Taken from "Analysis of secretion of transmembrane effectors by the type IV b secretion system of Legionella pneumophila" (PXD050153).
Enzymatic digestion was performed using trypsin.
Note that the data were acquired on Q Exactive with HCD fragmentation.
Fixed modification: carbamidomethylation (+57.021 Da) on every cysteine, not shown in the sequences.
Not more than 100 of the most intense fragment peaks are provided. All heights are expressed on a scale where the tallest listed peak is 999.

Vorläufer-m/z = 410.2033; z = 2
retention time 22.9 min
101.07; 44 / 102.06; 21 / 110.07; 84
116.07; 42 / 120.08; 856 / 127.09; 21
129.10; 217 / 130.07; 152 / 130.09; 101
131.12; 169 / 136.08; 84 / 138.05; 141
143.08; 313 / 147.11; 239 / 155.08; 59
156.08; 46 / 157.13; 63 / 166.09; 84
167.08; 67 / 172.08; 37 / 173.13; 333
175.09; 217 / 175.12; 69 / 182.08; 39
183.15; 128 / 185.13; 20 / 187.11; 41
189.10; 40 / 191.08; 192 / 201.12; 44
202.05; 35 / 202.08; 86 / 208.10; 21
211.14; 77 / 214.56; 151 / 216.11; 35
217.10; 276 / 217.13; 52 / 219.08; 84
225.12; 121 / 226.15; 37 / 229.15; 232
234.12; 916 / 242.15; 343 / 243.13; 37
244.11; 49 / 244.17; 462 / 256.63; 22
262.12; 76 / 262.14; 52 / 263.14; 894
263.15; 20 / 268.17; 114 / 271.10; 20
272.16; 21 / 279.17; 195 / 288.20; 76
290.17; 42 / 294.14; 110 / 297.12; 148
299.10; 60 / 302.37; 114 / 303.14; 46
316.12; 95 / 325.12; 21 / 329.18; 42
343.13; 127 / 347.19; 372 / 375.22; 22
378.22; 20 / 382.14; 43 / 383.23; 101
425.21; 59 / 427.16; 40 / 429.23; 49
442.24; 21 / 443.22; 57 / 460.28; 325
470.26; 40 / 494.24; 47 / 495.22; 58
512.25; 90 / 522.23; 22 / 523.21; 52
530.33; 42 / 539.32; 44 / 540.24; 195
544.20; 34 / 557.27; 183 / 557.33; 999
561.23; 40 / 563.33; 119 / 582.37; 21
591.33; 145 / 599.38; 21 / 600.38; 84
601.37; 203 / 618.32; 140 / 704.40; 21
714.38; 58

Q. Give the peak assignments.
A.
y1 166.09
y2 263.14
b2 242.15
b3 329.18
b4 443.22
b5 557.27
y5-17 561.23
b2-17 225.12
b4-18 425.21
b5-17 540.24
int SNN 316.12
imm Q 101.07
imm F 120.08

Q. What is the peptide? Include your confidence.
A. LQSNNPF - 95%

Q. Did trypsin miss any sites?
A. None were missed.

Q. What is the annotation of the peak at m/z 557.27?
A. The peak at m/z 557.27 comes from b5, that is, the first 5 residues (LQSNN), charge 1+.

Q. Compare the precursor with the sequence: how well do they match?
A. Calc. m/z 410.2034, error -0.3 ppm.